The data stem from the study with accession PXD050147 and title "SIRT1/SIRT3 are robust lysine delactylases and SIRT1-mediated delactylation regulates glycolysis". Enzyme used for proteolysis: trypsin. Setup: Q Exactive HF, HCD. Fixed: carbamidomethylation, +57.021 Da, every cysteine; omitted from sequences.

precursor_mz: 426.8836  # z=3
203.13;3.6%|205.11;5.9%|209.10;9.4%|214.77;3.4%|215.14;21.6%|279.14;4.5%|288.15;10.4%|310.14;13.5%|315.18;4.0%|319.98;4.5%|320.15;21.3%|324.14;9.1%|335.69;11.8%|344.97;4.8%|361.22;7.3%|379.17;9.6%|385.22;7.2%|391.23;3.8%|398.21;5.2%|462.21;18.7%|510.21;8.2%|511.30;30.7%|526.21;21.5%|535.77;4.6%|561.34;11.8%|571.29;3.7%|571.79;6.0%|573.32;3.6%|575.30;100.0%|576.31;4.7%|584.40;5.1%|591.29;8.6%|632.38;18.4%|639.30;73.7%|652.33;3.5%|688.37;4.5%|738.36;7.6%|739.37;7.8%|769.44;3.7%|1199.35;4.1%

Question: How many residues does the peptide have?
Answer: A total of 10 residues.

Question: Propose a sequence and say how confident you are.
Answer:
* HAWDHAK(lac)SVR - 0.90

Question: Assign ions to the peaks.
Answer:
- 632.38: y5+
- 561.34: y4+
- 209.10: b2+
- 324.14: b5++
- 510.21: b4+
- 361.22: y3+
- 385.22: y6++
- 535.77: y8++
- 769.44: y6+
- 571.29: y9++

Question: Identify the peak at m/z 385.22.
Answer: At m/z 385.22: y6++, corresponding to the last 6 residues (HAKSVR), charge 2+.

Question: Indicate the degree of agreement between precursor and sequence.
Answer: Expected m/z 426.8828; deviation +1.9 ppm.